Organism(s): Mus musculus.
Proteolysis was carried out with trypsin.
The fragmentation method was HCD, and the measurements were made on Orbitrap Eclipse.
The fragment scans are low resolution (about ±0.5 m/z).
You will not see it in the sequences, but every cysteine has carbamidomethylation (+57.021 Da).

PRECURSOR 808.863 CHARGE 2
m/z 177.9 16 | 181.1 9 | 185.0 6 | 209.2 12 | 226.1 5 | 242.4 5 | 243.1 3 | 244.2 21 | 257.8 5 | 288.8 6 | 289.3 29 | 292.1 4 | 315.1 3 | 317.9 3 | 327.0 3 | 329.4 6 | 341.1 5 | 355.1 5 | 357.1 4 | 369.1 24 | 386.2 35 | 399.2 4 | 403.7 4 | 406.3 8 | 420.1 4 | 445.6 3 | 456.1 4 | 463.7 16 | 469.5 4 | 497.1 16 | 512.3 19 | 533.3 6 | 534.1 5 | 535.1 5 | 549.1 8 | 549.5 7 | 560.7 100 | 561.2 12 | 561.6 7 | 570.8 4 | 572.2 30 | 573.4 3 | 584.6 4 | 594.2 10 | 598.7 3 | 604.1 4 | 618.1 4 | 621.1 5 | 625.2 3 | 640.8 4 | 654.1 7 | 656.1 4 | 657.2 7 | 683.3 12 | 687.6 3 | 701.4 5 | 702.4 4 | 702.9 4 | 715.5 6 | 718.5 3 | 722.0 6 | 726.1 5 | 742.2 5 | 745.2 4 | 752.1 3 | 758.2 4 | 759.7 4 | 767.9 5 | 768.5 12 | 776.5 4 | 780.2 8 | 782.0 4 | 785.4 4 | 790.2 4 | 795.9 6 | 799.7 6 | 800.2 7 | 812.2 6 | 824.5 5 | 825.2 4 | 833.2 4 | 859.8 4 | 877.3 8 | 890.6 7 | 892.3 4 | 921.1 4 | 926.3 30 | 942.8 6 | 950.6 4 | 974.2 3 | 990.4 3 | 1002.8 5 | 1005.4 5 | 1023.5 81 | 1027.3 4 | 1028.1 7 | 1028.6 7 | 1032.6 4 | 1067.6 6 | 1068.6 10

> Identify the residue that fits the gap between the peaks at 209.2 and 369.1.
A gap of 159.9 fits cysteine (C) with carbamidomethylation, residue mass 160.0.

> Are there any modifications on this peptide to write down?
Yes. To be listed: cyclisation to pyroglutamate on the N-terminus.

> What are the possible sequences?
(pyro)-QPCQPPPQEPCAPK, 99%

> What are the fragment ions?
181.1 a2
209.2 b2
226.1 y2-18
244.2 y2
315.1 y3
341.1 a3
369.1 b3
463.7 y8^2
497.1 b4
512.3 y9^2
560.7 y10^2
572.2 y5
573.4 y5+i
594.2 b5
683.3 y6-18
926.3 y8
1005.4 y9-18
1023.5 y9

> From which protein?
Cornifin-A (Sprr1a, Q62266), residues 23 to 36.